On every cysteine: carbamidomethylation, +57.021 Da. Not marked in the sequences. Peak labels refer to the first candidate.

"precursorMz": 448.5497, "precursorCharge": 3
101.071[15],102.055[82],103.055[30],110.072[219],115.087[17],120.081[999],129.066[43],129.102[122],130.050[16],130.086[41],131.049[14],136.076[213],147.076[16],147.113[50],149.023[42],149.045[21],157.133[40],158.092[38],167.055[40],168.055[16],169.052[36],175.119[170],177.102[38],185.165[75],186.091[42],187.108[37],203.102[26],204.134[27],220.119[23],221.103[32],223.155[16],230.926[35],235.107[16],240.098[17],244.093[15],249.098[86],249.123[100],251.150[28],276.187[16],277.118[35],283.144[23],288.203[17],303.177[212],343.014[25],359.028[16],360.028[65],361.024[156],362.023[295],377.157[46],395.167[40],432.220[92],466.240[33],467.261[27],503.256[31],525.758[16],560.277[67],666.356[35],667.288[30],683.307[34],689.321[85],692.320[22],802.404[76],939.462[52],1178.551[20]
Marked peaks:
immonium Q 101.07
immonium E 102.06
immonium H 110.07
immonium F 120.08
y1-NH3 158.09
y1 175.12
HL-CO internal 223.16
a2 249.12
HL internal 251.15
b2 277.12
y2 303.18
EQH-H2O internal 377.16
EQH internal 395.17
y3 432.22
y4 560.28
y5 689.32
y6 802.40
y7 939.46
y9-H2O 1178.55
Candidate: FEQHLEQEQR
Confidence: confident, 99%
Monoisotopic mass: 1342.6266 Da; Intensity explained: 54%; Bonds covered: 8 of 9; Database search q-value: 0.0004; Taxon: Mus musculus; Precursor neutral mass: 1342.627 Da; Order not fixed by the main ion series: F1-E2

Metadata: The sample is from Mus musculus. Enzyme used for proteolysis: trypsin. Run on Q Exactive HF. Charge deconvolution was applied to those fragments whose charge was readable.